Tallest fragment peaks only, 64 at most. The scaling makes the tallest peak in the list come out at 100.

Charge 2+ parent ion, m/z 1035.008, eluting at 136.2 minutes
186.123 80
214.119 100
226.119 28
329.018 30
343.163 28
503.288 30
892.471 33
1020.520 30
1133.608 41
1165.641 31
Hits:
1) NVEETYEALQFLENELK	90%
Calculated mass: 2068.0001 Da | Intensity explained: 79% | Bond coverage: 6 of 16 | Residues the ladder does not order: N1-V2, E4-A8, F11-E13, N14-K17
Assignments:
186.123 80 a2
214.119 100 b2
226.119 28 unknown
329.018 30 unknown
343.163 28 b3
503.288 30 y4
892.471 33 y7
1020.520 30 y8
1133.608 41 y9
1165.641 31 unknown

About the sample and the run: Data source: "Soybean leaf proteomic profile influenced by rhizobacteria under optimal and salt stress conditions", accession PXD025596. Sampled organism(s): Glycine max. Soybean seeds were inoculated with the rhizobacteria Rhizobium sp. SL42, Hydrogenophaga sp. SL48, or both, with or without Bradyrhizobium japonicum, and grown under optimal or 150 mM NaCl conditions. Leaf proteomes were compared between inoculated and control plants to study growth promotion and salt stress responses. Sample conditions: material: leaf; setting: growth chamber, vermiculite; time: 28 days after planting. Protease: trypsin. Spectra were acquired on Q Exactive HF.